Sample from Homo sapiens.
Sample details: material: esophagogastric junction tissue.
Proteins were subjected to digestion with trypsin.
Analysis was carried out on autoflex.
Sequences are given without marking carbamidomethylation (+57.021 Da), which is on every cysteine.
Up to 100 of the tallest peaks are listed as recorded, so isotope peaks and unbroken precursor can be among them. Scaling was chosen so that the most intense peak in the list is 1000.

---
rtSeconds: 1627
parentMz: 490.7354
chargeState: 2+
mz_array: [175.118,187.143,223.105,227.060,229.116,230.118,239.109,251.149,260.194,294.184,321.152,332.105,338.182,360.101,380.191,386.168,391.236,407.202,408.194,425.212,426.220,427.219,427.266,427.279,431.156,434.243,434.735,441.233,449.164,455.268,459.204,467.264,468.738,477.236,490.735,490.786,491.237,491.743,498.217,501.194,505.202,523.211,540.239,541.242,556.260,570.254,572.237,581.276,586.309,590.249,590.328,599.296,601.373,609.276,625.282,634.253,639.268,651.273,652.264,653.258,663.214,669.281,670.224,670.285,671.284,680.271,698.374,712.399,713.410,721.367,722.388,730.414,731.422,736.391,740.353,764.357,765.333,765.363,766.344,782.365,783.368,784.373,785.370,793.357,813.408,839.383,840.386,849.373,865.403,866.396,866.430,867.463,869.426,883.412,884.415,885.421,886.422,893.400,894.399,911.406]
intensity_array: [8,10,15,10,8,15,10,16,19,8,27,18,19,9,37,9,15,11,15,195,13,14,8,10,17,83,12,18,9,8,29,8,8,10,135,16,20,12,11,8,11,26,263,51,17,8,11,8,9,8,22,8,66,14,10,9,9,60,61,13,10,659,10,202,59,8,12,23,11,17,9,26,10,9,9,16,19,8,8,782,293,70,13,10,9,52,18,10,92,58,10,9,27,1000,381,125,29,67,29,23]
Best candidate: PTIEDSYR [99%]
Molecular formula: C42H65N11O16
Error: -4.9 ppm
Matched intensity: 80%
Bonds covered: 7 of 7
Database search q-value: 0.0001
Measured neutral mass: 979.456 Da
Termini: one end was not made by the enzyme
Stretches of unproven order: none
Interpreted peaks:
883.41	y7
782.37	y6
669.28	y5
884.42	y7 M+1
783.37	y6 M+1
540.24	y4
670.29	y5 M+1
425.21	y3
490.74	precursor²⁺
885.42	y7 M+2
865.40	y7-H2O
784.37	y6 M+2
651.27	y5-H2O
671.28	y5 M+2
541.24	y4 M+1
459.20	internal TIED
886.42	y7 M+3
321.15	y2-NH3
523.21	y4-NH3
491.24	precursor²⁺ M+1
765.33	y6-NH3
338.18	y2
441.23	b4
332.11	internal EDS
556.26	b5
764.36	y6-H2O
785.37	y6 M+3
491.74	precursor²⁺ M+2
407.20	y3-H2O
625.28	b6-H2O
294.18	b3-H2O
175.12	y1
765.36	y6-H2O M+1